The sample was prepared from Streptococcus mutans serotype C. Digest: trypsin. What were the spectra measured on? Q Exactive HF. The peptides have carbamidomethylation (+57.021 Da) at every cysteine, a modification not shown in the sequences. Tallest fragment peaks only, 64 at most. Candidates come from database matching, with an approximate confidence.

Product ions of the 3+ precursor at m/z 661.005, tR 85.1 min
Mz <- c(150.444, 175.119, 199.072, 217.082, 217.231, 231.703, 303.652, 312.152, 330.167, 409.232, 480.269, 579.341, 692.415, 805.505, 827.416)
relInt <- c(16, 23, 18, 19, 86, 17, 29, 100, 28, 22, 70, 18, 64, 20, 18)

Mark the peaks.
175.12 -> y1 +R; 409.23 -> y3 +PH; 480.27 -> y4 +A; 579.34 -> y5 +V; 692.42 -> y6 +L; 805.51 -> y7 +I; 217.08 -> b2 +DT; 330.17 -> b3 +L; 199.07 -> b2-H2O; 312.15 -> b3-H2O

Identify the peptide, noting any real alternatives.
DTLLPEDDNYILVAPHR
Conf.: 0.99

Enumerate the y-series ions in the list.
y1, y3, y4, y5, y6 and y7.

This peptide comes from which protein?
1-acyl-sn-glycerol-3-phosphate acyltransferase (IGS65_004875, A0AAX1K0J7), residues 27 to 43.

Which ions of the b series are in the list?
b2 and b3.